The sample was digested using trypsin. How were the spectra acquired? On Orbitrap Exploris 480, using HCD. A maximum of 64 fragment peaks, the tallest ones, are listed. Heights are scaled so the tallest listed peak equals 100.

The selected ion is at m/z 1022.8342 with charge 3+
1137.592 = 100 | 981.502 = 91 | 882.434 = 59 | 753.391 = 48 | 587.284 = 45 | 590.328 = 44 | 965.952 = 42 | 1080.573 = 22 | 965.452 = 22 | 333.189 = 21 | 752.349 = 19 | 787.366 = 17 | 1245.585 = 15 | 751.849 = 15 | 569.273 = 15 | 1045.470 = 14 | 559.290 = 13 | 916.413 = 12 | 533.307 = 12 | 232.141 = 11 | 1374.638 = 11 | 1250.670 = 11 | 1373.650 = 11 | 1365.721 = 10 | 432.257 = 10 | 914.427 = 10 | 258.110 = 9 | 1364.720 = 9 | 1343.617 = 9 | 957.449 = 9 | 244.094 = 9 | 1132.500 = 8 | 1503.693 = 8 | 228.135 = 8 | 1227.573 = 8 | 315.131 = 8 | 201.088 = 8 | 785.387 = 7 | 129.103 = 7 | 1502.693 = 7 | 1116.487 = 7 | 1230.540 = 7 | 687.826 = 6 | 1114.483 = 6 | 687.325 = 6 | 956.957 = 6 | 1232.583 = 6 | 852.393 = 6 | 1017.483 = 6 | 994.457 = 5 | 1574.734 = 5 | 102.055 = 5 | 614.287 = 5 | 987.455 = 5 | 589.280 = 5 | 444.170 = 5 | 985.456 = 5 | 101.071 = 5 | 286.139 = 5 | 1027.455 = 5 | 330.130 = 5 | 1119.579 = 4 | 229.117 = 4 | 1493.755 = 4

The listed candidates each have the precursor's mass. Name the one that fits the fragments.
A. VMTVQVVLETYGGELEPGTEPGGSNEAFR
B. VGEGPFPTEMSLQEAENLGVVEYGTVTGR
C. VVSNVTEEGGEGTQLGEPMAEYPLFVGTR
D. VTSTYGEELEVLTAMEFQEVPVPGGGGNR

B

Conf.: 0.99
Annotation: 232.14 is y2 | 333.19 is y3 | 432.26 is y4 | 533.31 is y5 | 590.33 is y6 | 753.39 is y7 | 882.43 is y8 | 981.50 is y9 | 1080.57 is y10 | 1137.59 is y11 | 1250.67 is y12 | 1364.72 is y13 | 1493.76 is y14 | 286.14 is b3 | 587.28 is b6 | 785.39 is b8 | 914.43 is b9 | 1045.47 is b10 | 1132.50 is b11 | 1245.59 is b12 | 1373.65 is b13 | 1502.69 is b14 | 1119.58 is y11-H2O | 569.27 is b6-H2O | 1027.46 is b10-H2O | 1114.48 is b11-H2O | 1227.57 is b12-H2O | 129.10 is a2 | 559.29 is a6 | 201.09 is EA internal | 228.14 is NL internal | 229.12 is VE internal | 244.09 is EN internal | 258.11 is QE internal | 315.13 is AEN internal | 330.13 is EAE internal | 101.07 is immonium Q | 102.06 is immonium E | 1365.72 is y13 iso1 | 1503.69 is b14 iso1